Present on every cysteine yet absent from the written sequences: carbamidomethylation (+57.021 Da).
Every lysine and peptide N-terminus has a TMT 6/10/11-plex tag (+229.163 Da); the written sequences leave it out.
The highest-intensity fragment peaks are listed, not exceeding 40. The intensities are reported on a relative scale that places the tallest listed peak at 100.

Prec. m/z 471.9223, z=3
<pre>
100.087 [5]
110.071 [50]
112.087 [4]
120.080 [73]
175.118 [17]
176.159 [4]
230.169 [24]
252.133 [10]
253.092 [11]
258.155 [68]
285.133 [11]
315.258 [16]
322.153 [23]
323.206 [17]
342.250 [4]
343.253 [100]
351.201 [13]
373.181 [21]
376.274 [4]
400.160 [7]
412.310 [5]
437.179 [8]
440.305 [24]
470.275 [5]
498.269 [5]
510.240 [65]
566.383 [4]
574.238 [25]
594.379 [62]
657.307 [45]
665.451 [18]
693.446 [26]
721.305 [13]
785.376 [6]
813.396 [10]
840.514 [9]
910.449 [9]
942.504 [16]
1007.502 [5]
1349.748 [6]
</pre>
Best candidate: LPPGVFHDM(ox)R
Est. probability: 99%
Molecular formula: C61[13C]4H101N16[15N]O16S
Monoisotopic mass: 1412.7437 Da
Precursor mass error: +0.9 ppm
Share of listed intensity explained: 92%
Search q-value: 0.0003
Source protein: SCP domain-containing protein (NEMVEDRAFT_v1g207413, A7S661)
Taxon: Nematostella vectensis
Precursor neutral mass: 1412.745 Da
Assignments:
- 110.071: immonium H
- 112.087: immonium R-NH3
- 120.080: immonium F
- 175.118: y1
- 230.169: cleaved tag
- 252.133: internal PPG
- 253.092: internal HD
- 258.155: y2-CH4SO
- 285.133: internal FH
- 315.258: a1
- 322.153: y2
- 343.253: b1
- 351.201: internal PPGV
- 373.181: y3-CH4SO
- 400.160: internal FHD
- 412.310: a2
- 437.179: y3
- 440.305: b2
- 498.269: internal PPGVF
- 510.240: y4-CH4SO
- 566.383: a4
- 574.238: y4
- 594.379: b4
- 657.307: y5-CH4SO
- 665.451: a5
- 693.446: b5
- 721.305: y5
- 813.396: y7-CH4SO
- 840.514: b6
- 910.449: y8-CH4SO
- 1007.502: y9-CH4SO

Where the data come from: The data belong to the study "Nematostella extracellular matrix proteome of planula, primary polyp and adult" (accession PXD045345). Sample species: Nematostella vectensis. The sample: material: decellularized mesoglea (extracellular matrix). The sample was digested using trypsin. Acquired on Q Exactive.